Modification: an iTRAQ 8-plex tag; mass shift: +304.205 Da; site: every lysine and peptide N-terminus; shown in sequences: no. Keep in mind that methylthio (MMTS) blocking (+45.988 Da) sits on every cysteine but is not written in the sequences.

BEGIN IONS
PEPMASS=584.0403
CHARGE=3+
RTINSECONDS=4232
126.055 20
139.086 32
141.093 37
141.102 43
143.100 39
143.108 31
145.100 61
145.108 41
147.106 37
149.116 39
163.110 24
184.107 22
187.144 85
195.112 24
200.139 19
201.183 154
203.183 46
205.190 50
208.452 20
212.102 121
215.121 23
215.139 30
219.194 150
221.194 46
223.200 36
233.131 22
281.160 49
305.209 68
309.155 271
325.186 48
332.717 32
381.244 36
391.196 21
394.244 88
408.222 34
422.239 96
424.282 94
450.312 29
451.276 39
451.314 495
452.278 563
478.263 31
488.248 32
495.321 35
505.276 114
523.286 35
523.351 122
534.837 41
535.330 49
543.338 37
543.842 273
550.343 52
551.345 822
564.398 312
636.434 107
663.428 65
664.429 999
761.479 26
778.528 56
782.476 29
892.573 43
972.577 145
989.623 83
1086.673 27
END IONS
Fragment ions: 184.107 int. PN-CO; 187.144 int. LT-CO; 195.112 int. PP; 212.102 int. PN; 215.139 int. LT; 305.209 whole tag; 309.155 int. PPN; 325.186 int. PNL; 422.239 int. LPPN; 424.282 a1; 451.314 y1; 452.278 b1; 495.321 y6 2+; 523.286 int. PPNLT; 523.351 a2; 534.837 y7-H2O 2+; 535.330 y7-NH3 2+; 543.842 y7 2+; 551.345 b2; 564.398 y2; 636.434 a3; 664.429 b3; 761.479 b4; 778.528 y4; 892.573 y5; 972.577 b6; 989.623 y6; 1086.673 y7
Candidate: FVLPPNLTLK, 0.99
Modified residues: only the fixed ones
Molecular formula: C70[13C]14H140N18[15N]2O19
Precursor mass error: -1.3 ppm
Matched intensity: 75%
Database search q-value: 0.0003
Observed mass: 1749.099 Da

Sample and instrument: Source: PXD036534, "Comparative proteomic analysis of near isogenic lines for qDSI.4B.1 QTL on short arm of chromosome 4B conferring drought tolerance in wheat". The material is from Triticum aestivum. Sample conditions: strain: near-isogenic line pair qDSI.4B.1-8; material: flag leaf; time: 7 days after anthesis; fraction: 8. Digest: trypsin. What were the spectra measured on? Q Exactive HF.